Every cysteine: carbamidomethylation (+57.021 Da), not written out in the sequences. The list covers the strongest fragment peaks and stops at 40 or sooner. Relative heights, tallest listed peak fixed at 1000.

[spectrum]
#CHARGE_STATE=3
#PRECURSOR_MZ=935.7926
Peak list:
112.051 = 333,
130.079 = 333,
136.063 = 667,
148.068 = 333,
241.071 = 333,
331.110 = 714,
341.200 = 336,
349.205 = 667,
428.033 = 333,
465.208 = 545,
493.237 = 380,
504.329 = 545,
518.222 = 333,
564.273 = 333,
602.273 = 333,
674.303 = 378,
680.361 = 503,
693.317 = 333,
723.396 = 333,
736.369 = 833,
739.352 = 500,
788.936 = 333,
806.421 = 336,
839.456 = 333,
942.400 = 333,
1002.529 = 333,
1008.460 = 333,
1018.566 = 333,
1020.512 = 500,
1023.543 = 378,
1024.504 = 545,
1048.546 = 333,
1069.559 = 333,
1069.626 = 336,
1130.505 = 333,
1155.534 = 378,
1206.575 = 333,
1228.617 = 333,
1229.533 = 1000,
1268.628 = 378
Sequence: DHTPPPVLYWLSGLTCNDENFTTK (90%)
PTMs: only the fixed ones | Elemental formula: C126H185N31O40S | Calculated monoisotopic mass: 2804.3116 Da | Precursor error: +15.8 ppm | Backbone bonds with an ion: 6 of 23 | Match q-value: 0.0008 | Protein: S-formylglutathione hydrolase YeiG (yeiG, Q8X635) | Position in protein: 39-62 | Taxon: Escherichia coli | Precursor neutral mass: 2804.356 Da | Residues the ladder does not order: D1-Y9, L11-L14, T15-D18, E19-N20, T22-K24
What each peak is: 349.205 y3; 739.352 y6; 1229.533 y10; 1020.512 b9; 1206.575 b10; 1155.534 b20++; 1268.628 y22-NH3++; 839.456 b8-H2O

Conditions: The sample was sourced from Escherichia coli. Conditions of this sample: extract: phosphopeptide enrichment. Proteins were digested with trypsin. Mass spectrometer: TripleTOF 5600.